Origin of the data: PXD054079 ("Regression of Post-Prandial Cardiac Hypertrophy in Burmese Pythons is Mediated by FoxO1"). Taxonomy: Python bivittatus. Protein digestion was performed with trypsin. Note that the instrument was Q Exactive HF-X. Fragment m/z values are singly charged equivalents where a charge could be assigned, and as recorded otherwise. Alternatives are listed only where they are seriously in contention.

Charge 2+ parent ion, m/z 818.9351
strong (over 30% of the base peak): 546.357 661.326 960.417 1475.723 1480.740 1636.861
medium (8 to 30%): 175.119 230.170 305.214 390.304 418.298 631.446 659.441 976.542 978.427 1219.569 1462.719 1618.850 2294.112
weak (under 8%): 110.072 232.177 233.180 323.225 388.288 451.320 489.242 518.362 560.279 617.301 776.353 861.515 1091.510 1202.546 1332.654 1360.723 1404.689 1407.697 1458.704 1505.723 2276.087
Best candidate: [TMTpro]-LQLW[Oxidation]DTAGQER (0.20); or [TMTpro]-LQIW[Oxidation]DTAGQER (0.20); or [TMTpro]-IQLW[Oxidation]DTAGQER (0.20); or [TMTpro]-IQIW[Oxidation]DTAGQER (0.20)
I/L variants: identical fragment masses.
Observed mass: 1635.856 Da
Fragment assignments (first sequence): y1 (175.12); y4 (489.24); y5 (560.28); y6 (661.33); y7 (776.35); y8 (978.43); y9 (1091.51); y10 (1219.57); b1 (418.30); b2 (546.36); b3 (659.44); b4 (861.52); b5 (976.54); y8-H2O (960.42); y10-NH3 (1202.55); a1 (390.30); a2 (518.36); a3 (631.45); prec (1636.86); cleaved tag (305.21)